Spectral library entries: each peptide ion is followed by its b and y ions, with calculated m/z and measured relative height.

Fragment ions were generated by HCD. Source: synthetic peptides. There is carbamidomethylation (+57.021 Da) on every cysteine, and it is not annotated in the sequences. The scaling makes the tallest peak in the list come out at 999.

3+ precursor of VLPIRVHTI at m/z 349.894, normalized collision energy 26
<pre>
418.26 = 999 (y_7++)
233.15 = 210 (y_2)
213.16 = 140 (b_2)
474.80 = 120 (y_8++)
625.38 = 100 (y_5)
738.46 = 100 (y_6)
132.10 = 60 (y_1)
835.51 = 50 (y_7)
370.21 = 20 (y_3)
369.73 = 10 (y_6++)
579.40 = 10 (b_5)
</pre>

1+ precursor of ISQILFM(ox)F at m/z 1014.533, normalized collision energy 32
<pre>
329.18 = 999 (b_3)
442.27 = 699 (b_4)
313.12 = 549 (y_2)
460.19 = 270 (y_3)
555.35 = 140 (b_5)
573.27 = 80 (y_4)
702.42 = 60 (b_6)
686.36 = 50 (y_5)
201.12 = 30 (b_2)
849.45 = 20 (b_7)
</pre>

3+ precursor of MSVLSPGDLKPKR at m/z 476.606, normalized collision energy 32
<pre>
455.78 = 999 (y_8++)
499.29 = 609 (y_9++)
910.55 = 290 (y_8)
400.27 = 220 (y_3)
555.84 = 220 (y_10++)
219.08 = 160 (b_2)
175.12 = 140 (y_1)
641.45 = 120 (y_5)
648.89 = 120 (y_12++)
997.58 = 120 (y_9)
813.49 = 90 (y_7)
528.36 = 80 (y_4)
407.25 = 60 (y_7++)
605.37 = 60 (y_11++)
318.15 = 40 (b_3)
321.23 = 40 (y_5++)
756.47 = 40 (y_6)
1110.66 = 40 (y_10)
378.74 = 30 (y_6++)
</pre>

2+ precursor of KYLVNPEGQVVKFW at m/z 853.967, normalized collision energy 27
<pre>
751.92 = 999 (b_13++)
352.17 = 749 (y_2)
480.26 = 710 (y_3)
1227.67 = 697 (b_11)
1128.60 = 421 (b_10)
1089.57 = 408 (y_9)
504.32 = 355 (b_4)
205.10 = 302 (y_1)
618.36 = 263 (b_5)
1029.54 = 263 (b_9)
1203.62 = 250 (y_10)
405.25 = 184 (b_3)
564.81 = 184 (b_10++)
579.33 = 158 (y_4)
678.40 = 145 (y_5)
292.17 = 131 (b_2)
515.27 = 118 (b_9++)
844.46 = 118 (b_7)
863.48 = 105 (y_7)
1355.77 = 105 (b_12)
1302.68 = 92 (y_11)
614.34 = 66 (b_11++)
1415.77 = 53 (y_12)
789.92 = 39 (y_13++)
901.48 = 39 (b_8)
715.41 = 26 (b_6)
992.52 = 26 (y_8)
</pre>

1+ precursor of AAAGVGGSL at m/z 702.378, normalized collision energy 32
<pre>
271.14 = 999 (b_4)
370.21 = 310 (b_5)
560.30 = 180 (y_7)
489.27 = 140 (y_6)
219.13 = 130 (y_2)
333.18 = 130 (y_4)
432.25 = 130 (y_5)
214.12 = 120 (b_3)
143.08 = 110 (b_2)
427.23 = 80 (b_6)
571.28 = 70 (b_8)
276.16 = 60 (y_3)
484.25 = 60 (b_7)
132.10 = 30 (y_1)
631.34 = 20 (y_8)
</pre>

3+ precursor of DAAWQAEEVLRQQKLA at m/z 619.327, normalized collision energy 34
<pre>
187.07 = 999 (b_2)
642.87 = 397 (y_11++)
706.90 = 373 (y_12++)
258.11 = 253 (b_3)
799.94 = 193 (y_13++)
203.14 = 120 (y_2)
331.23 = 120 (y_3)
835.45 = 120 (y_14++)
607.35 = 108 (y_10++)
856.54 = 108 (y_7)
444.19 = 96 (b_4)
743.45 = 96 (y_6)
1284.73 = 84 (y_11)
1084.65 = 60 (y_9)
1213.69 = 60 (y_10)
542.83 = 48 (y_9++)
955.60 = 48 (y_8)
459.29 = 24 (y_4)
478.31 = 24 (y_8++)
587.35 = 24 (y_5)
</pre>

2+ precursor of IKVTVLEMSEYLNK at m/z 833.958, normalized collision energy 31
<pre>
1126.54 = 999 (y_9)
242.19 = 959 (b_2)
1326.66 = 879 (y_11)
1425.73 = 769 (y_12)
341.25 = 669 (b_3)
261.16 = 539 (y_2)
1013.46 = 509 (y_8)
537.30 = 430 (y_4)
884.42 = 390 (y_7)
1225.61 = 390 (y_10)
541.37 = 340 (b_5)
777.42 = 310 (y_13++)
753.38 = 240 (y_6)
147.11 = 230 (y_1)
374.24 = 230 (y_3)
654.45 = 160 (b_6)
442.30 = 150 (b_4)
666.35 = 120 (y_5)
783.50 = 90 (b_7)
1293.68 = 80 (b_11)
1130.61 = 60 (b_10)
914.54 = 50 (b_8)
</pre>

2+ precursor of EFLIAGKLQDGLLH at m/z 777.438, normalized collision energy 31
<pre>
156.08 = 999 (y_1)
277.12 = 539 (b_2)
390.20 = 420 (b_3)
1051.59 = 390 (y_10)
980.55 = 300 (y_9)
269.16 = 210 (y_2)
439.27 = 150 (y_4)
582.84 = 150 (y_11++)
795.44 = 140 (y_7)
1164.67 = 130 (y_11)
639.38 = 90 (y_12++)
526.30 = 80 (y_10++)
872.52 = 80 (b_8)
503.29 = 70 (b_4)
554.29 = 70 (y_5)
1398.80 = 70 (b_13)
759.44 = 40 (b_7)
923.53 = 40 (y_8)
1115.61 = 40 (b_10)
1285.72 = 40 (b_12)
</pre>

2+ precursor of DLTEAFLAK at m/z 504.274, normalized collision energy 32
<pre>
779.43 = 999 (y_7)
549.34 = 460 (y_5)
229.12 = 420 (b_2)
678.38 = 390 (y_6)
218.15 = 270 (y_2)
331.23 = 220 (y_3)
478.30 = 180 (y_4)
147.11 = 150 (y_1)
330.17 = 60 (b_3)
390.22 = 40 (y_7++)
530.25 = 10 (b_5)
</pre>

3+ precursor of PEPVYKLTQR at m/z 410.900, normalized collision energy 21
<pre>
502.80 = 999 (y_8++)
227.10 = 244 (b_2)
517.31 = 97 (y_4)
404.23 = 85 (y_3)
567.32 = 49 (y_9++)
404.74 = 37 (y_6++)
808.47 = 37 (y_6)
259.16 = 24 (y_4++)
423.22 = 24 (b_4)
586.29 = 24 (b_5)
645.40 = 24 (y_5)
414.24 = 12 (b_7++)
454.27 = 12 (y_7++)
</pre>

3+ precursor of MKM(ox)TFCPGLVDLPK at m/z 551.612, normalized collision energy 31
<pre>
838.50 = 999 (y_8)
419.76 = 669 (y_8++)
244.17 = 509 (y_2)
571.34 = 420 (y_5)
741.45 = 400 (y_7)
472.28 = 230 (y_4)
684.43 = 230 (y_6)
357.25 = 220 (y_3)
655.29 = 130 (b_5)
815.32 = 130 (b_6)
147.11 = 100 (y_1)
499.77 = 100 (y_9++)
408.17 = 70 (b_6++)
508.23 = 70 (b_4)
969.40 = 70 (b_8)
260.14 = 50 (b_2)
761.39 = 50 (y_13++)
485.20 = 40 (b_8++)
591.28 = 40 (b_10++)
998.53 = 40 (y_9)
328.15 = 30 (b_5++)
286.18 = 20 (y_5++)
407.18 = 20 (b_3)
1082.48 = 20 (b_9)
</pre>

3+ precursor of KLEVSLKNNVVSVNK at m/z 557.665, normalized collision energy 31
<pre>
546.32 = 999 (y_5)
261.16 = 428 (y_2)
447.26 = 428 (y_4)
715.40 = 410 (y_13++)
771.95 = 339 (y_14++)
557.33 = 303 (b_5)
557.83 = 285 (y_10++)
147.11 = 268 (y_1)
670.41 = 196 (b_6)
873.48 = 196 (y_8)
601.35 = 178 (y_11++)
242.19 = 161 (b_2)
563.33 = 161 (b_10++)
645.39 = 161 (y_6)
650.88 = 161 (y_12++)
759.44 = 161 (y_7)
513.80 = 143 (b_9++)
470.30 = 125 (b_4)
501.29 = 125 (y_9++)
360.22 = 107 (y_3)
371.23 = 107 (b_3)
456.78 = 89 (b_8++)
656.39 = 89 (b_12++)
798.51 = 89 (b_7)
612.87 = 71 (b_11++)
1001.57 = 54 (y_9)
705.92 = 36 (b_13++)
762.94 = 36 (b_14++)
437.24 = 18 (y_8++)
1201.69 = 18 (y_11)
</pre>

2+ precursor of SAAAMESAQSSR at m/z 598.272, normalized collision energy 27
<pre>
895.39 = 999 (y_8)
764.35 = 979 (y_7)
230.11 = 599 (b_3)
635.31 = 539 (y_6)
966.43 = 529 (y_9)
301.15 = 500 (b_4)
159.08 = 360 (b_2)
1037.47 = 320 (y_10)
548.28 = 220 (y_5)
349.18 = 140 (y_3)
477.24 = 140 (y_4)
448.20 = 130 (y_8++)
432.19 = 120 (b_5)
519.24 = 80 (y_10++)
175.12 = 70 (y_1)
262.15 = 60 (y_2)
561.23 = 60 (b_6)
</pre>